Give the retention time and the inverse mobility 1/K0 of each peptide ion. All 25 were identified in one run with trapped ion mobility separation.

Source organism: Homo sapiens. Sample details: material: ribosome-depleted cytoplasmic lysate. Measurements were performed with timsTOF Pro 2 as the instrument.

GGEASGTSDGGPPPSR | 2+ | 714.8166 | 11.4 min | 0.917
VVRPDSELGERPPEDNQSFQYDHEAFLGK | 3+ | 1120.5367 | 60.8 min | 1.094
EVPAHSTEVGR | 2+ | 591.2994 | 13.3 min | 0.905
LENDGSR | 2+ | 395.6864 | 7.0 min | 0.715
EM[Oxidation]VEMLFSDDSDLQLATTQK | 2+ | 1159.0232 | 90.4 min | 1.265
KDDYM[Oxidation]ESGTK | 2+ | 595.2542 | 34.2 min | 0.866
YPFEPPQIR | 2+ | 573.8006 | 66.5 min | 0.884
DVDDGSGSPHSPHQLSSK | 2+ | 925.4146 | 15.2 min | 1.064
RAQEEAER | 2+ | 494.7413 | 2.8 min | 0.805
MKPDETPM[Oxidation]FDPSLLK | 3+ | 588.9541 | 68.5 min | 0.779
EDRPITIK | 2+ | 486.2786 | 20.8 min | 0.843
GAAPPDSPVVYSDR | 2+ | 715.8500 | 43.0 min | 0.989
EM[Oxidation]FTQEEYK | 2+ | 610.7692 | 27.1 min | 0.901
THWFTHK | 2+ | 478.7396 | 14.3 min | 0.775
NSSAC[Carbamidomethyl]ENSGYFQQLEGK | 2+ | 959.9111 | 53.7 min | 1.099
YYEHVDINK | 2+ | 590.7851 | 26.1 min | 0.873
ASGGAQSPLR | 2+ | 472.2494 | 15.9 min | 0.784
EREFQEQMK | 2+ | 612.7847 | 17.2 min | 0.892
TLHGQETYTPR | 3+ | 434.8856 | 16.7 min | 0.748
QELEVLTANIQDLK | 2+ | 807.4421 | 84.3 min | 1.076
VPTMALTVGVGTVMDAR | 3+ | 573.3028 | 90.9 min | 0.894
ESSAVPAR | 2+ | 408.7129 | 11.4 min | 0.750
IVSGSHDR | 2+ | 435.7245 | 7.6 min | 0.782
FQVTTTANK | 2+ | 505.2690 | 25.5 min | 0.808
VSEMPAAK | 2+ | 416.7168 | 16.9 min | 0.737